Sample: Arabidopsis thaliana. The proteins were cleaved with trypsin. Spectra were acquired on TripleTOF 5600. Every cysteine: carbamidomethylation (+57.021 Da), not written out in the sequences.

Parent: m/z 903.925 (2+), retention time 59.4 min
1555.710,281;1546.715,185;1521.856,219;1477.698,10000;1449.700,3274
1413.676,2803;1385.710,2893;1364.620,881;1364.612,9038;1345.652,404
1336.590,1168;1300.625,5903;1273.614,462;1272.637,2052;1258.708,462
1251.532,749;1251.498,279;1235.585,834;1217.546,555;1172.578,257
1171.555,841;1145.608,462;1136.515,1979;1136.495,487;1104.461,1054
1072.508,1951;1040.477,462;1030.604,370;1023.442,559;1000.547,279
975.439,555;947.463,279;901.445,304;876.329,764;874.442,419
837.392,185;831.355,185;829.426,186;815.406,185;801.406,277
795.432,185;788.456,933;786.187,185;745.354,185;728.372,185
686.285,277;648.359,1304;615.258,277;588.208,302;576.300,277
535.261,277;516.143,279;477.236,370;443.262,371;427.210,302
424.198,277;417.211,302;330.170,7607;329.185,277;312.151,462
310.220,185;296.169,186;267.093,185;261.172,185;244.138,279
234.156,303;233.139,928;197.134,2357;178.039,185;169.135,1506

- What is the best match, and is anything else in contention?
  {"IFGSSRPEM(+15.99)DVEIPVD": "99%"}

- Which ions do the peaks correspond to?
  * 1477.698 = b13+
* 1364.612 = b12+
* 330.170 = y3+
* 1300.625 = b12-CH4SO+
* 1072.508 = b10-CH4SO+
* 648.359 = b6+
* 1235.585 = b11+
* 1217.546 = b11-H2O+
* 1136.495 = b10+
* 312.151 = y3-H2O+
* 874.442 = b8+
* 728.372 = b7-NH3+
* 745.354 = y13++
* 1546.715 = y14+

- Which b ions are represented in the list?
  b6, b8, b10, b11, b12 and b13.

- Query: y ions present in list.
  y3, y13 and y14.

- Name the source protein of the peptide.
  Calcineurin-like protein (Q8LBK7), residues 160 to 175 (not unique: other genes encoding it, 2).